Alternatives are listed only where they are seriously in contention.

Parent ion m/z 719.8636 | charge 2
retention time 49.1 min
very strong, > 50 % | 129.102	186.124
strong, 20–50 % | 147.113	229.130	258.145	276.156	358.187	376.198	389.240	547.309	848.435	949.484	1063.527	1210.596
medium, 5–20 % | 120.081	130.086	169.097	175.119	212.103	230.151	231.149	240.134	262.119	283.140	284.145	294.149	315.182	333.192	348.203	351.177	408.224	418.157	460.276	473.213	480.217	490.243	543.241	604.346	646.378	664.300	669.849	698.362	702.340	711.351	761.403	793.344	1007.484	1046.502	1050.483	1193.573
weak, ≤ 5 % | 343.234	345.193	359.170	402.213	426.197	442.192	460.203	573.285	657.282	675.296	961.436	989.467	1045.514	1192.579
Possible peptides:
1. [+43.0058]-GKFNTSDVSAIEK [near certain]
Modified residues: carbamylation on the N-terminus
Molecular formula: C61H99N17O23
Explained intensity: 71%
From protein: Hexokinase-1 (HK1, P19367)
Protein positions: 332-344
Protein's organism: Homo sapiens
Observed mass: 1437.713 Da
Annotation: 120.08 is imm F, 129.10 is y1-H2O, 130.09 is y1-NH3, 147.11 is y1, 212.10 is b2-NH3, 229.13 is b2, 258.15 is y2-H2O, 262.12 is int. FN, 276.16 is y2, 315.18 is y6-NH3++, 348.20 is a3, 358.19 is b3-H2O, 359.17 is b3-NH3, 376.20 is b3, 389.24 is y3, 418.16 is int. NTSD, 460.28 is y4, 473.21 is b4-NH3, 490.24 is b4, 547.31 is y5, 646.38 is y6, 669.85 is y12++, 711.35 is precursor-NH3++, 761.40 is y7, 793.34 is b7, 848.44 is y8, 949.48 is y9, 961.44 is b9-H2O, 1045.51 is y10-H2O, 1046.50 is y10-NH3, 1050.48 is b10, 1063.53 is y10, 1192.58 is y11-H2O, 1193.57 is y11-NH3, 1210.60 is y11

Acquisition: Derived from Homo sapiens. Conditions of this sample: clinical group: histologically normal; time: fetal; material: heart; extract: basic reversed-phase peptide fractionation; method: basic reversed-phase fractionation, LTQ Orbitrap Elite; fraction: 07. The digestion used trypsin. Ions fragmented via HCD.